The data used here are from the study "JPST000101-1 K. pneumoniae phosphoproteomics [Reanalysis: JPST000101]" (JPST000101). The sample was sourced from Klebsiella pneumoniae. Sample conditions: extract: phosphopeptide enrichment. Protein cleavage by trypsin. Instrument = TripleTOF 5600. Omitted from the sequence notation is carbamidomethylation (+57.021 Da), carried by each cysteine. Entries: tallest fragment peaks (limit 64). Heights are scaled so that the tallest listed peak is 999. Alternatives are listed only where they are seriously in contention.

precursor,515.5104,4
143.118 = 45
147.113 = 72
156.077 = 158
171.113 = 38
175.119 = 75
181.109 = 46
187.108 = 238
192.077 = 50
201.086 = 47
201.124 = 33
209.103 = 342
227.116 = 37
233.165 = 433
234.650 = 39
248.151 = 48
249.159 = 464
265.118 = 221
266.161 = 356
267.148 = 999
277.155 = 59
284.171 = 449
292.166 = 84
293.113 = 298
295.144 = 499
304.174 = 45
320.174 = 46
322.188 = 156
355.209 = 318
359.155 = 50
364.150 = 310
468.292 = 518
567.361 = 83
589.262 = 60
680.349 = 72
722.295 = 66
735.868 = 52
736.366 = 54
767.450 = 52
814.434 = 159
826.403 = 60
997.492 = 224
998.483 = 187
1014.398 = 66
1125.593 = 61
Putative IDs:
#1 FFIYEAYKDDEAVLAHK	0.99
Formula: C98H139N21O28; Calculated monoisotopic mass: 2058.0098 Da; Precursor error: +1.3 ppm; Backbone bonds with an ion: 11 of 16
Matched peaks:
143.118 = 45 [internal AV-CO]
147.113 = 72 [y(1)]
156.077 = 158 [none]
171.113 = 38 [internal AV]
175.119 = 75 [none]
181.109 = 46 [internal AH-CO]
187.108 = 238 [none]
192.077 = 50 [none]
201.086 = 47 [internal EA]
201.124 = 33 [none]
209.103 = 342 [internal AH]
227.116 = 37 [none]
233.165 = 433 [none]
234.650 = 39 [y(4)++]
248.151 = 48 [none]
249.159 = 464 [internal IY-CO]
265.118 = 221 [internal YE-CO]
266.161 = 356 [y(2)-H2O]
267.148 = 999 [a(2)]
277.155 = 59 [internal IY]
284.171 = 449 [y(2)]
292.166 = 84 [internal YK]
293.113 = 298 [internal YE]
295.144 = 499 [b(2)]
304.174 = 45 [none]
320.174 = 46 [none]
322.188 = 156 [internal LAH]
355.209 = 318 [y(3)]
359.155 = 50 [internal KDD]
364.150 = 310 [internal YEA]
468.292 = 518 [y(4)]
567.361 = 83 [y(5)]
589.262 = 60 [none]
680.349 = 72 [y(12)++]
722.295 = 66 [none]
735.868 = 52 [y(13)-H2O++]
736.366 = 54 [y(13)-NH3++]
767.450 = 52 [y(7)]
814.434 = 159 [none]
826.403 = 60 [y(14)++]
997.492 = 224 [y(9)]
998.483 = 187 [none]
1014.398 = 66 [none]
1125.593 = 61 [y(10)]